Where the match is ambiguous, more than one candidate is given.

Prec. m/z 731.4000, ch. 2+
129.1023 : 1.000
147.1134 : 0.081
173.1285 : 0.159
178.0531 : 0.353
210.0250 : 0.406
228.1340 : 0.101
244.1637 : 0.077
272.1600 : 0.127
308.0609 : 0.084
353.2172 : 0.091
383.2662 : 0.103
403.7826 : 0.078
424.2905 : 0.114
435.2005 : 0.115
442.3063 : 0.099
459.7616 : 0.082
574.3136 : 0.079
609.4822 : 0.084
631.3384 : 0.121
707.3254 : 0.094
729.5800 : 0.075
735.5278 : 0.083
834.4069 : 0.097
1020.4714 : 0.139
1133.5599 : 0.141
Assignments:
  147.1134 y1 +K
  435.2005 y3 +QC[+57.0215]
  834.4069 y7
  1133.5599 y9 +LW
  631.3384 y10^2 +K
  442.3063 b4
  129.1023 y1-H2O
  424.2905 b4-H2O
  173.1285 a2
Match: SIKLWNTLAQC[+57.0215]K, 99%
Theoretical neutral mass: 1460.7810 Da
Explained intensity: 48%
Bonds covered: 6 of 11
Protein's organism: Caenorhabditis elegans

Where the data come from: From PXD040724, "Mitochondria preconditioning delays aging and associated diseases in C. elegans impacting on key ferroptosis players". Species: Caenorhabditis elegans. Experimental condition: material: whole worms; extract: tryptic digest of worm lysate. Enzyme: trypsin. Data were collected on Q Exactive.